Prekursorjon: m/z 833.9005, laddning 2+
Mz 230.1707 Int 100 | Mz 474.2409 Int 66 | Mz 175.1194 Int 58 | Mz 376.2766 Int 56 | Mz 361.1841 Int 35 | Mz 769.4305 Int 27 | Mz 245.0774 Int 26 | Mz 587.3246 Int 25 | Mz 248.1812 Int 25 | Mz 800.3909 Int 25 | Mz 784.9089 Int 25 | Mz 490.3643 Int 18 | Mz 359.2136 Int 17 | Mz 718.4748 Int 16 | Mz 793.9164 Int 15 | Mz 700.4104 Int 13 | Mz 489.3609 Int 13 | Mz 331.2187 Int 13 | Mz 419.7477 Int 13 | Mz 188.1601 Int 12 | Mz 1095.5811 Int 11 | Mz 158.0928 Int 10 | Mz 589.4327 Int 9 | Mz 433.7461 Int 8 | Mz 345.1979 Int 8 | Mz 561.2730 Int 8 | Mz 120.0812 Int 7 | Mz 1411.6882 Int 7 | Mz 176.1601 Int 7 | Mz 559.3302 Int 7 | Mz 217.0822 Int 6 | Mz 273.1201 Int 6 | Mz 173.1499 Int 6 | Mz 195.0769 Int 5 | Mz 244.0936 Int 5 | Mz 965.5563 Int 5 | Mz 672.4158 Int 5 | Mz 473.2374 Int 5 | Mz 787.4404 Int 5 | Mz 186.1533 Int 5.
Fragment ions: 175.12: y(1) +R | 361.18: y(3) +AD | 800.39: y(7) | 359.21: b(1) +[TMT6plex]-E | 474.24: b(2) +D | 587.32: b(3) +L | 700.41: b(4) +L | 158.09: y(1)-NH3 | 273.12: y(2)-NH3 | 1095.58: y(10)-H3PO4 | 769.43: b(5)-H3PO4 | 965.56: b(7)-H3PO4 | 331.22: a(1) | 559.33: a(3) | 672.42: a(4) | 784.91: p-H3PO4²⁺ | 244.09: int(QD) | 230.17: tag ion
Candidates, best first:
#1 [TMT6plex]-EDLLS[Phospho]PVQDADR (prob. 99%)
Formula: C64[13C]4H113N17[15N]O28P; Theoretical neutral mass: 1665.7814 Da; Mass error: +3.0 ppm; Explained intensity: 62%; Backbone bonds with an ion: 7 of 11; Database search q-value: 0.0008; Taxon: Mus musculus; Observed mass: 1665.786 Da

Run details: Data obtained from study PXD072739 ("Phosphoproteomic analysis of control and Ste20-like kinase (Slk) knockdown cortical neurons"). Sampled organism(s): Mus musculus. The study asks which phosphorylation sites in mouse cortical neurons depend on the kinase SLK. Cultured neurons were transduced with control or shRNA against Slk lentivirus (5 replicates each), TMT10plex-labelled, combined, phospho-enriched and fractionated, so each run holds all conditions mixed. Neurons lysed in SDS buffer with phosphatase inhibitors, lyophilized, trypsin digested, TMT10plex labelled, pooled, phosphopeptide enriched, fractionated by hydrophilic ion chromatography, analysed by nano LC-MS/MS on a Q Exactive. Experimental condition: material: cultured cortical neurons; time: 14-15 days in vitro; medium: Basal Medium Eagle with B-27, FBS, glucose, L-glutamine; extract: phosphopeptide enrichment; mixed conditions: control vector (channels 126-128C) and Slk knockdown shRNA (channels 129N-131). Digestion protease: trypsin. Mass spectrometer: Q Exactive. Fragmentation method: HCD.